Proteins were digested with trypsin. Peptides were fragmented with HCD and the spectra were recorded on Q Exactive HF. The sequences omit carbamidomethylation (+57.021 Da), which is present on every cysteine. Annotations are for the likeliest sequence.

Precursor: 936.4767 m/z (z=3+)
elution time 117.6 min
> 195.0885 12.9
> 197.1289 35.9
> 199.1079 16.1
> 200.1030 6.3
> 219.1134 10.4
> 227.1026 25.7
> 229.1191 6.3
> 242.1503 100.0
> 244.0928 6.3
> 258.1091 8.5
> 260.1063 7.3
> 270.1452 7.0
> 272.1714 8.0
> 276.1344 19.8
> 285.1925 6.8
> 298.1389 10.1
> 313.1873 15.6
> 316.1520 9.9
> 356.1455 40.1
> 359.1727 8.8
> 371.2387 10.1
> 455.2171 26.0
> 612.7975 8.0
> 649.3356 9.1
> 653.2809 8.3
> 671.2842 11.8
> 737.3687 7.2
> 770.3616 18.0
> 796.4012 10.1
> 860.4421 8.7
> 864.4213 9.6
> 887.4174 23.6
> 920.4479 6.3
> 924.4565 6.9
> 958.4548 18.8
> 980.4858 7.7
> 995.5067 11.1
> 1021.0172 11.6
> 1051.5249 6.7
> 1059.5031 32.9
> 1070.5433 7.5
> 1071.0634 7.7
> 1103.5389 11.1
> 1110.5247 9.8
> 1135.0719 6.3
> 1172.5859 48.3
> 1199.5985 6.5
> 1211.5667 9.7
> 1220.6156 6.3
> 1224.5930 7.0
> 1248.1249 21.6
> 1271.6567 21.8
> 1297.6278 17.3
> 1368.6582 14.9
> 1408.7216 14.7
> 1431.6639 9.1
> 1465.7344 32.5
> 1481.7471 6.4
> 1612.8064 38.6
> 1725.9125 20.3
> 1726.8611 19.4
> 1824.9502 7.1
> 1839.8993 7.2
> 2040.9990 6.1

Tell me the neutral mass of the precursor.
It is 2806.408 Da, since (m/z − 1.00728) × 3 gives that value.

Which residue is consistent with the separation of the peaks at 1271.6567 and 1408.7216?
A gap of 137.0649 fits histidine (H), residue mass 137.0589.

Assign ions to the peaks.
371.2387	y(3)
887.4174	y(8)
958.4548	y(9)
1059.5031	y(10)
1172.5859	y(11)
1271.6567	y(12)
1408.7216	y(13)
1465.7344	y(14)
1612.8064	y(15)
1824.9502	y(17)
1021.0172	y(19)^2
1070.5433	y(20)^2
1135.0719	y(21)^2
1199.5985	y(22)^2
1248.1249	y(23)^2
242.1503	b(3)
313.1873	b(4)
285.1925	a(4)
195.0885	int(GH)
197.1289	int(PV)
199.1079	int(PE-CO)
227.1026	int(PE)
229.1191	int(EV)
298.1389	int(APE)
316.1520	int(EVS)
356.1455	int(PEE)
455.2171	int(PEEV)

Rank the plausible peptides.
AAVAPEEVSEVIFGHVLTAGCGQNPVR, confident

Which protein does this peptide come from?
Acetyl-CoA acetyltransferase 2 (HMGCLL1, A0ABI7Z4M2), residues 164 to 190.

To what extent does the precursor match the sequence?
Calculation gives m/z 936.4763, hence an error of +0.4 ppm.

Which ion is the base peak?
What appears at m/z 242.1503 is b(3), namely the first 3 residues (AAV), charge 1+.

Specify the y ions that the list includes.
y3, y8, y9, y10, y11, y12, y13, y14, y15, y17, y19, y20, y21, y22 and y23.